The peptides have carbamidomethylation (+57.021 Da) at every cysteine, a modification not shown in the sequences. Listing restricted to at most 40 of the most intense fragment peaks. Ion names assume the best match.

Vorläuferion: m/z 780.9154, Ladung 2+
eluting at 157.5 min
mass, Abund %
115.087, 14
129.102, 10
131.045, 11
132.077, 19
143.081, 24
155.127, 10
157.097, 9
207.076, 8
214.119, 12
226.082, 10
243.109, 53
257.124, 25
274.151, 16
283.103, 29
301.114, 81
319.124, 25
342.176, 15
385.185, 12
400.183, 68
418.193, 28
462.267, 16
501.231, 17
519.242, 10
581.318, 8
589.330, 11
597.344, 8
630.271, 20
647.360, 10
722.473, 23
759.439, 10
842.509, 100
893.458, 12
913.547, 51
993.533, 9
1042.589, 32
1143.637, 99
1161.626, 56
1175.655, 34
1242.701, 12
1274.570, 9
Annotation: y4 at 462.27 | y8 at 842.51 | y9 at 913.55 | y10 at 1042.59 | y11 at 1143.64 | y12 at 1242.70 | b1 at 131.05 | b3 at 319.12 | b4 at 418.19 | b5 at 519.24 | b3-H2O at 301.11 | b4-H2O at 400.18 | b5-H2O at 501.23 | b6-H2O at 630.27
Best candidate: (+43.01)-SSTVTEAPIAVVTSR
ID confidence: high
Elemental formula: C65H113N19O25 | Precursor mass error: +0.5 ppm | Intensity explained: 55% | Bonds covered: 7 of 14 | Order not fixed by the main ion series: S2-T3, P8-V11, V12-R15

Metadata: Sample source (organism): Homo sapiens. Conditions of this sample: material: cells; strain: 143B.TK- and its rho0 derivative (mixed); method: SILAC labelling, Q Exactive; silac mix: rho0 cells versus parental 143B.TK- cells. Protease: trypsin. Fragmented by HCD.